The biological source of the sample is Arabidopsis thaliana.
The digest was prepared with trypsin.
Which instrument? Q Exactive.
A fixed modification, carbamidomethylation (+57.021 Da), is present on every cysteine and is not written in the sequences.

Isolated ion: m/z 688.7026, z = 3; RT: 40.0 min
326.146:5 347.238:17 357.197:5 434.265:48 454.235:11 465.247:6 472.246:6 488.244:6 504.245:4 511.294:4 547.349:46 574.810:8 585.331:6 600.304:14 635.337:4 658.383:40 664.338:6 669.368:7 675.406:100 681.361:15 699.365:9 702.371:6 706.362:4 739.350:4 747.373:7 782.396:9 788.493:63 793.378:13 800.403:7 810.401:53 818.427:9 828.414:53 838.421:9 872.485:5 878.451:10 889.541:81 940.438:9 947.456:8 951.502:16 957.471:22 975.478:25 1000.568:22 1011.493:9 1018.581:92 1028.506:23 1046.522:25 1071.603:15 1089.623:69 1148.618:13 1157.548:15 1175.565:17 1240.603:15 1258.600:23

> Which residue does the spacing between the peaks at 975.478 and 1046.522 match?
It works out to 71.044, which fits alanine (A) (residue mass 71.037).

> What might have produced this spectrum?
1. EVDKLNEFAETIQISSLK (99%)

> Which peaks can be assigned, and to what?
434.27: y4
547.35: y5
675.41: y6
788.49: y7
889.54: y8
1018.58: y9
1089.62: y10
472.25: b4
585.33: b5
699.37: b6
828.41: b7
975.48: b8
488.24: b8++
1046.52: b9
1175.57: b10
658.38: y6-NH3
1000.57: y9-H2O
1071.60: y10-H2O
454.24: b4-H2O
681.36: b6-H2O
810.40: b7-H2O
957.47: b8-H2O
1028.51: b9-H2O
1157.55: b10-H2O
1258.60: b11-H2O
504.25: int. LNEF

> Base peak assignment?
m/z 675.406 corresponds to y6, i.e. the last 6 residues (QISSLK), charge 1+.

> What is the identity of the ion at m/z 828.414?
The peak at m/z 828.414 is b7: the first 7 residues (EVDKLNE), charge 1+.

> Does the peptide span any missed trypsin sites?
After K4; 1 in total.